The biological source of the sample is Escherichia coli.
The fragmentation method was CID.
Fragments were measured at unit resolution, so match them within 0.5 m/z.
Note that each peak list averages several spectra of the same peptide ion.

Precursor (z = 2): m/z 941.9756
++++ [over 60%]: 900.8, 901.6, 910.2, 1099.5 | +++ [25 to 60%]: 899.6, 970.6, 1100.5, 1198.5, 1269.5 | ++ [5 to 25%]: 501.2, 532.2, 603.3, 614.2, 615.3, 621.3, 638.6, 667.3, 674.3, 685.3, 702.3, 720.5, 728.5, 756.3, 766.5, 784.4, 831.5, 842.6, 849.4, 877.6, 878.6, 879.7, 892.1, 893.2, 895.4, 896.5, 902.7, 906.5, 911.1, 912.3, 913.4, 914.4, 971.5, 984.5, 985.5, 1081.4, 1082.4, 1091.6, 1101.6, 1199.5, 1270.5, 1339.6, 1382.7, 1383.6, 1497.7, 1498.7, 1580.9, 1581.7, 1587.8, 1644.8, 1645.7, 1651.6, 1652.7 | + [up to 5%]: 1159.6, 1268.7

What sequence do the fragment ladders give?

Precursor neutral mass is 1881.937 Da (m/z 941.9756, charge state 2+).

y series, reading in from the C-terminus, initial value water plus a proton (19.018):
y 615.3: +596.3 = a gap of unknown composition
y 728.5: +113.2 = L/I
y 842.6: +114.1 = N
y 899.6: +57.0 = G
y 970.6: +71.0 = A
y 1099.5: +128.9 = E
y 1198.5: +99.0 = V
y 1269.5: +71.0 = A
y 1382.7: +113.2 = L/I
y 1497.7: +115.0 = D
y 1644.8: +147.1 = tentatively F, or M(+15.99)
From the last y ion to the whole peptide (MH+): 238.1 = tentatively H + T, order unknown

With a proton (1.007) as the starting point, the b ladder from the N-terminus reads:
b 501.2: +500.2 = a gap of unknown composition
b 614.2: +113.0 = L/I
b 685.3: +71.1 = A
b 784.4: +99.1 = V
b 913.4: +129.0 = E
b 984.5: +71.1 = A
b 1268.7: +284.2 = tentatively F + H, or H + M(+15.99), or K/Q + R, order unknown
b 1339.6: +70.9 = A
b 1651.6: +312.0 = tentatively R + R
Going from the last b ion to the whole peptide (MH+ minus water): 213.3 = tentatively G + R, or N + V, order unknown

Putting the steps together: [238.1][147.1]DLAVEAGNLA[312.0][213.3]. This is not a full sequence. L = Leu or Ile.

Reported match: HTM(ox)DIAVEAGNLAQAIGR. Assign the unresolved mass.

Gap 238.1 -> HT (238.107)
Gap 147.1 -> M(ox) (147.035)
Gap 312.0 -> QAI (312.180)
Gap 213.3 -> GR (213.123)
Total: 1881.937 Da calculated, 1881.937 Da from the precursor.

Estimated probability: 99%
Annotated peaks: y_6 = 615.3; y_7 +L = 728.5; y_8 +N = 842.6; y_9 +G = 899.6; y_10 +A = 970.6; y_11 +E = 1099.5; y_12 +V = 1198.5; y_13 +A = 1269.5; y_14 +I = 1382.7; y_15 +D = 1497.7; y_16 +M(ox) = 1644.8; b_4 = 501.2; b_5 +I = 614.2; b_6 +A = 685.3; b_7 +V = 784.4; b_8 +E = 913.4; b_9 +A = 984.5; b_12 +GNL = 1268.7; b_13 +A = 1339.6; b_16 +QAI = 1651.6; b_6-18 = 667.3; b_7-18 = 766.5; b_8-18 = 895.4; a_7 = 756.3; b_8+i = 914.4; y_10+i = 971.5; b_9+i = 985.5; y_11+i = 1100.5; y_12+i = 1199.5; y_13+i = 1270.5; y_14+i = 1383.6; y_15+i = 1498.7; y_16+i = 1645.7; b_16+i = 1652.7